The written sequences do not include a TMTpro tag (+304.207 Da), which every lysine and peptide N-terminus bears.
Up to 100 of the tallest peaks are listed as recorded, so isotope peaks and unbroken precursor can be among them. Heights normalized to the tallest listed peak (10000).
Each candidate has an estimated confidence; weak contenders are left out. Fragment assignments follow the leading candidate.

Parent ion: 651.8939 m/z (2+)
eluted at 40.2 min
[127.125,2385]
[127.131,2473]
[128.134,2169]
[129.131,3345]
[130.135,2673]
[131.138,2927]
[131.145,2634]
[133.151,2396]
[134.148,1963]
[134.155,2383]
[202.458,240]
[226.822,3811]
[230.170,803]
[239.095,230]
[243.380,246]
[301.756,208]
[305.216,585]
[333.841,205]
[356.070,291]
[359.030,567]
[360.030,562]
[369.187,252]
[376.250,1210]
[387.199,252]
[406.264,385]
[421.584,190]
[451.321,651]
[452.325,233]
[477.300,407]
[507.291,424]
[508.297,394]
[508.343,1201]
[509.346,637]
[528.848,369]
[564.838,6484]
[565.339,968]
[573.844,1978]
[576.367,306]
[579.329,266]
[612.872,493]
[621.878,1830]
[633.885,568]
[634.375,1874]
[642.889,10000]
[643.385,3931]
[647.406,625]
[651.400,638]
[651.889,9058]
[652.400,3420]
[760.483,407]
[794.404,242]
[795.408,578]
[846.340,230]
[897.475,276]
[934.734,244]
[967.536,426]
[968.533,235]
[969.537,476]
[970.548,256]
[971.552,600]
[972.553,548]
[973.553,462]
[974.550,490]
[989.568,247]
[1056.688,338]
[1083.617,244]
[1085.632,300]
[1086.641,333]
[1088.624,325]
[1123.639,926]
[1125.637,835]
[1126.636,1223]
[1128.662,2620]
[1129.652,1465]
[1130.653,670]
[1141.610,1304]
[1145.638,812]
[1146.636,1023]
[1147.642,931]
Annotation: y3 +PDR (387.199); b1 +A (376.250); b2 +T (477.300); b3 +V (576.367); b4 +A (647.406); b5 +L (760.483); b8 +RPD (1128.662); b8^2+ (564.838); y3-H2O (369.187); p-H2O^2+ (642.889); p^2+ (651.889); intact tag (305.216); reporter ion (127.125); reporter ion (127.131); reporter ion (128.134); reporter ion (129.131); reporter ion (130.135); reporter ion (131.138); reporter ion (131.145); reporter ion (133.151); reporter ion (134.148); reporter ion (134.155); b8^2+ M+1 (565.339); p-H2O^2+ M+1 (643.385)
Possible sequences:
* ATVALRPDR, firm, 98%
Calculated mass: 1301.7740 Da
Backbone bonds with an ion: 7 of 8
Source protein: Coproporphyrinogen-III oxidase (hemN, Q6MHT5)
Residues: 228-236
Taxon: Bdellovibrio bacteriovorus
Measured neutral mass: 1301.773 Da

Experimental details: Derived from Bdellovibrio bacteriovorus HD100. Sample details: strain: HD100 and K-12 MG1655; material: cell pellet; genotype: wild type; medium: Ca/HEPES buffer. Proteolysis was carried out with trypsin. Instrument = Orbitrap Fusion Lumos.